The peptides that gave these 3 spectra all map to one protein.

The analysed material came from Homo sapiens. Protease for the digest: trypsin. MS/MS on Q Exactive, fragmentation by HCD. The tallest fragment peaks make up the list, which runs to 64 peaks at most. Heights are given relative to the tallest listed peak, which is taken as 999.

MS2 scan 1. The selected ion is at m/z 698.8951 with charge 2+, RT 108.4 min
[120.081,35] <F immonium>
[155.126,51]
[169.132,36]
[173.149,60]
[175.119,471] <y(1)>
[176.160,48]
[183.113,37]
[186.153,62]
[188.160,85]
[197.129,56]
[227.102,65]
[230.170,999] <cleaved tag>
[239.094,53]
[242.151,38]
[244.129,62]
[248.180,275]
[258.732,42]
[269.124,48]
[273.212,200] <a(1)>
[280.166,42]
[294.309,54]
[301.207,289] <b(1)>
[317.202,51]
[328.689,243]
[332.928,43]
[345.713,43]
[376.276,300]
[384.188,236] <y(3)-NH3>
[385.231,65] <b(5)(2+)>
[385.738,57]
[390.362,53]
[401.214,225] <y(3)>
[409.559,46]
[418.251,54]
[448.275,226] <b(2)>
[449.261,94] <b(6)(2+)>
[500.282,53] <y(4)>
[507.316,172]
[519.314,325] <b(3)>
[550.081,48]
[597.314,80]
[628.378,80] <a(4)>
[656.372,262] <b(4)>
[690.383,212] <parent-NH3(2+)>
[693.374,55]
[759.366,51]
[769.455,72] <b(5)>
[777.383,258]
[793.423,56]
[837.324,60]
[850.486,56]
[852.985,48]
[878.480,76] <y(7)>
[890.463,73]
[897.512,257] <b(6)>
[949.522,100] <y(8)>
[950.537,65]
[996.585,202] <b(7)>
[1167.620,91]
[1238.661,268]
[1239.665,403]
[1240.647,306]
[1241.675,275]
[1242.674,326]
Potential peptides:
1) (+229.16)-AFAHLQVPER (prob. 99%)

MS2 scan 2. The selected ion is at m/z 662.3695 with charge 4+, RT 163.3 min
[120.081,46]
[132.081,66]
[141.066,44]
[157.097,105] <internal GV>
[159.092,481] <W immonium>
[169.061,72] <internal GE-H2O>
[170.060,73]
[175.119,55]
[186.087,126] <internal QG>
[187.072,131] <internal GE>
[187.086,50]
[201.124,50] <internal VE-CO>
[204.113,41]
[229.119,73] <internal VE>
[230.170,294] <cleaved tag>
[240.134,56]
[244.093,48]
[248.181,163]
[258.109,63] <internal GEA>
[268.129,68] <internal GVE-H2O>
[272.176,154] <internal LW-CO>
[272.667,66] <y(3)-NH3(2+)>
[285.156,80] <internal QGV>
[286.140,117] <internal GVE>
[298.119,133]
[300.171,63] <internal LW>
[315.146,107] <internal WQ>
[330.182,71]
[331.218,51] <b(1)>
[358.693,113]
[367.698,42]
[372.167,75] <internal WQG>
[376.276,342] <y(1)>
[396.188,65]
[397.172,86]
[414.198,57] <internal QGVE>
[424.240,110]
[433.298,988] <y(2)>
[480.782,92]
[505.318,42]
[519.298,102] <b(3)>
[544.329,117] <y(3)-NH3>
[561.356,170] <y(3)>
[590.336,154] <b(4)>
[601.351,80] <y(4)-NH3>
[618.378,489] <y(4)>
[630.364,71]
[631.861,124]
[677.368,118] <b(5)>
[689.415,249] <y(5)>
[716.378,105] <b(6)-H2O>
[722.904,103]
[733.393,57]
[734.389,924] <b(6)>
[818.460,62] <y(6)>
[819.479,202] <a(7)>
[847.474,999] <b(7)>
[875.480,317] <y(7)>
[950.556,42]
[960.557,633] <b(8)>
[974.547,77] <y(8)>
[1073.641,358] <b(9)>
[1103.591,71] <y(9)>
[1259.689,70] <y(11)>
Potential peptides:
1) (+229.16)-TSTASGLLLWQGVEVGEAGQGK(+229.16) (prob. 99%)

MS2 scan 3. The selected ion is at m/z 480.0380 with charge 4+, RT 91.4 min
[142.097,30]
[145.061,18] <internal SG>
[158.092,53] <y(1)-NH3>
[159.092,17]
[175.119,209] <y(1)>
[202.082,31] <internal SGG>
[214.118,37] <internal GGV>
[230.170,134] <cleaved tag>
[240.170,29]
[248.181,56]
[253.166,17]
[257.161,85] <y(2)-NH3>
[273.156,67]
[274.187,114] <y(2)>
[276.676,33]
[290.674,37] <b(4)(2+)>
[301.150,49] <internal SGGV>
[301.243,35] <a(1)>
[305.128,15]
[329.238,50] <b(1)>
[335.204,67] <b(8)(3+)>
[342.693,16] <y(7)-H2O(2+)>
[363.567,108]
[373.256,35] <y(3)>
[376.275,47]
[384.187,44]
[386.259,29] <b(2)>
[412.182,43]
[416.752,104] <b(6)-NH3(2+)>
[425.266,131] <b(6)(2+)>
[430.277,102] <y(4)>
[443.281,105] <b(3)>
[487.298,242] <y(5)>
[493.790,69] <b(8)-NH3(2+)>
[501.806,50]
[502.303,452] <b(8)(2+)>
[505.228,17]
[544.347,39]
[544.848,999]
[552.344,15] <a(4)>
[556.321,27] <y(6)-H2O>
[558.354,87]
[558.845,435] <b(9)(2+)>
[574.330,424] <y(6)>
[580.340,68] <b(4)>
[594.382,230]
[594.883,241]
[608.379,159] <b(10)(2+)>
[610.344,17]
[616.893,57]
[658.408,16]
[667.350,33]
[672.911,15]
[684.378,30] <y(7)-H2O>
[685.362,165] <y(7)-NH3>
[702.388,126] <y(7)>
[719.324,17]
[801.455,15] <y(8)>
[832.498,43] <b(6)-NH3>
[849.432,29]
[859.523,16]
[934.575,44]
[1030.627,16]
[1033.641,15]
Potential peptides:
1) (+229.16)-VGGHLRPGIVQSGGVVR (prob. 99%)

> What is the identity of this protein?
Basement membrane-specific heparan sulfate proteoglycan core protein (HSPG2, P98160).